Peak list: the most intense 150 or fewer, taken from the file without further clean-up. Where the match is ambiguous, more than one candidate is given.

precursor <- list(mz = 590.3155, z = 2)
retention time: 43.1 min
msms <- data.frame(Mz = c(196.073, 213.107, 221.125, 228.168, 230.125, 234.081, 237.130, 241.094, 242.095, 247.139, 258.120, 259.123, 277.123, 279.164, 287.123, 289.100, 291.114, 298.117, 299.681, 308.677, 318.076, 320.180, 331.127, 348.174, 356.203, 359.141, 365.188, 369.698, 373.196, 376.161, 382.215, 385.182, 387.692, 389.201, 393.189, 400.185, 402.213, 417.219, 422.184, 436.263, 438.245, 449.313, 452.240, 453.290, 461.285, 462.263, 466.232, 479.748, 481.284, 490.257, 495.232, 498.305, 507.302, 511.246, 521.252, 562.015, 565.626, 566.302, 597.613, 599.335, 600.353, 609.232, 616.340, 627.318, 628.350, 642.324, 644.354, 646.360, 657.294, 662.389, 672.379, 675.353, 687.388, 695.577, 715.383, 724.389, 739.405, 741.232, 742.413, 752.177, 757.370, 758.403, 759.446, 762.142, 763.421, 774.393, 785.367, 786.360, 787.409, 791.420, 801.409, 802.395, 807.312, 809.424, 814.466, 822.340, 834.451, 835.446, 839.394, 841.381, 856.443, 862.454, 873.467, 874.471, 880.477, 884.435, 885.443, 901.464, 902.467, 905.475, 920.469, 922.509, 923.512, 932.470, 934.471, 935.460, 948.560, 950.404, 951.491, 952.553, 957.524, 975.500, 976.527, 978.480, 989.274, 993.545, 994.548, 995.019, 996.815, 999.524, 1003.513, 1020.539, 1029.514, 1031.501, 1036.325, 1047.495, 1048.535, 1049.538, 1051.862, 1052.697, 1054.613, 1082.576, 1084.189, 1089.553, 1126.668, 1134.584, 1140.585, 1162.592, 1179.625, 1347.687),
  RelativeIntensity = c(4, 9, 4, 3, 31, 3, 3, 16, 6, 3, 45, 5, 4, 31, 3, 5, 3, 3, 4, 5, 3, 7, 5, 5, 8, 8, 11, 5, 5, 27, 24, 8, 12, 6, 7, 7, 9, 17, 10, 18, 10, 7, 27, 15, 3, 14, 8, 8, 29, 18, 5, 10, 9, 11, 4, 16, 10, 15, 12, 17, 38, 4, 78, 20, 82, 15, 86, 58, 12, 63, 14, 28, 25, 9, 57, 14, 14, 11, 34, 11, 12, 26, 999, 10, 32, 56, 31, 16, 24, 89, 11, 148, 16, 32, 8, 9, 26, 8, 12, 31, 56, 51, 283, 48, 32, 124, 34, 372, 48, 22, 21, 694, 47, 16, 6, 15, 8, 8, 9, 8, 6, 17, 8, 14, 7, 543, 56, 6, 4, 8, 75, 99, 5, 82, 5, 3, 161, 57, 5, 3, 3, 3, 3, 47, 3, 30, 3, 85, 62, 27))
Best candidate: WAYPRQVFI [0.99]
Theoretical neutral mass: 1178.6237 Da
Precursor mass error: -6.1 ppm
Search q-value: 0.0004
Organism: Homo sapiens
Observed mass: 1178.616 Da
Assigned peaks: a(2) = 230.125, internal VF = 247.139, b(2) = 258.120, b(2) iso1 = 259.123, y(2) = 279.164, internal PRQ = 382.215, a(3) = 393.189, internal YPR = 417.219, internal PRQV = 481.284, internal PRQVF = 628.350, y(5) = 662.389, y(6)-NH3 = 742.413, y(6) = 759.446, a(6) = 774.393, b(6)-NH3 = 785.367, b(6)-NH3 iso1 = 786.360, b(6) = 802.395, a(7) = 873.467, a(7) iso1 = 874.471, b(7)-NH3 = 884.435, b(7)-NH3 iso1 = 885.443, b(7) = 901.464, b(7) iso1 = 902.467, y(7)-NH3 = 905.475, y(7) = 922.509, y(7) iso1 = 923.512, y(8)-NH3 = 976.527, y(8) = 993.545, y(8) iso1 = 994.548, a(8) = 1020.539, b(8)-NH3 = 1031.501, b(8) = 1048.535, b(8) iso1 = 1049.538, prec = 1179.625

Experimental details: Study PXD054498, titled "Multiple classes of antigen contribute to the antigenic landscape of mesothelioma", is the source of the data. Material from Homo sapiens was analysed. Sample details: material: pleural effusion cells; clinical group: epithelioid malignant pleural mesothelioma; extract: HLA class I peptides (W6/32 immunoprecipitation). No enzymatic digestion preceded the measurement of these peptides. The instrument in this experiment was Bruker Daltonics timsTOF series.